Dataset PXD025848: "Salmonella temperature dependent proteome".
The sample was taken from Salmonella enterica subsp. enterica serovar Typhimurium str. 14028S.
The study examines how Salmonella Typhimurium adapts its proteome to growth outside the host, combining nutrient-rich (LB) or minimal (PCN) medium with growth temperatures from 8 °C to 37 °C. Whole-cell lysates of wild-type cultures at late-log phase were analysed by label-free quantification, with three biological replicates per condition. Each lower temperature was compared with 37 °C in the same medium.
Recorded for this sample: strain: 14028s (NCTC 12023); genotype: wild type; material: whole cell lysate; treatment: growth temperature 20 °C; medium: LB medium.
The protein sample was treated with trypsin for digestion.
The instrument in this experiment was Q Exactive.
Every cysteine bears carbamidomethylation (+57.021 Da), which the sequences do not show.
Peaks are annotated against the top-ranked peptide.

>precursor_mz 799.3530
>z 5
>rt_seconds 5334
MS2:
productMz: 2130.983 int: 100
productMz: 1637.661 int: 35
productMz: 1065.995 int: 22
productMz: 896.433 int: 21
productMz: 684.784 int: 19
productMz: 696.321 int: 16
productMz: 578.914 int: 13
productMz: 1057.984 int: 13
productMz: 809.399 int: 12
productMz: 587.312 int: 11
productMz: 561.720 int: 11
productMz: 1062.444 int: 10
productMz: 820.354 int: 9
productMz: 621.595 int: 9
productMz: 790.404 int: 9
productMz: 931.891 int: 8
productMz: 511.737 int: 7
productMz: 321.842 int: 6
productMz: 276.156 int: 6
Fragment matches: {"276.156": "y2", "561.720": "b10^2", "578.914": "b16^3", "621.595": "b17^3", "684.784": "b12^2", "696.321": "y6", "809.399": "y7", "896.433": "y8", "931.891": "b17^2", "1065.995": "y19^2", "1637.661": "b15", "2130.983": "y19"}
Top hit: CGNCDAHLGHVFPDGPQPTGERYCVNSASLAFSDEK
Assignment confidence: 90%
Modifications: only the fixed ones
Formula: C168H250N50O58S3
Error: -0.7 ppm
Intensity explained: 81%
Bonds covered: 9 of 35
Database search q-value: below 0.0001
Observed mass: 3991.729 Da
Stretches of unproven order: C1-H10, V11-F12, P13-G15, P18-A28, A31-D34, E35-K36